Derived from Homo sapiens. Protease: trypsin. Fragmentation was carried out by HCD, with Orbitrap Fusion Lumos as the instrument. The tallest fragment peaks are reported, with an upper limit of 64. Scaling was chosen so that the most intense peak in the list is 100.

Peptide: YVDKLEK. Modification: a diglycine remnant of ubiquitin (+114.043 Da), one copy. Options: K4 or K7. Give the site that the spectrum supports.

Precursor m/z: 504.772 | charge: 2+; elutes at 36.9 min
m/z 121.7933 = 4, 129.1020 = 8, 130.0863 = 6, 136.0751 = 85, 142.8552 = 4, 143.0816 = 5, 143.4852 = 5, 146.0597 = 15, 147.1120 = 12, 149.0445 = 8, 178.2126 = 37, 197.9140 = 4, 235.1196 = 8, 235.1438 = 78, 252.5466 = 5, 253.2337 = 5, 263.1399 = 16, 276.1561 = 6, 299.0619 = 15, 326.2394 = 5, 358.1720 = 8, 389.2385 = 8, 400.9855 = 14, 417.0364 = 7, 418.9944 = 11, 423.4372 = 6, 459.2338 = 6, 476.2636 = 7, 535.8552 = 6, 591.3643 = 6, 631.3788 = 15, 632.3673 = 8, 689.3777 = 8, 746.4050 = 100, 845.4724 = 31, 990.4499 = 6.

y1 at 147.1120, y2 at 276.1561 and y3 at 389.2385 will fit K4 but will not fit K7. The modified residue is K4: YVDK(gg)LEK.

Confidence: 99%
Explained peaks: y1-H2O (129.10); y1-NH3 (130.09); imm(Y) (136.08); y1 (147.11); a2 (235.14); b2 (263.14); y2 (276.16); int(DK(gg)) (358.17); y3 (389.24); y4 (631.38); y5 (746.41); y6 (845.47)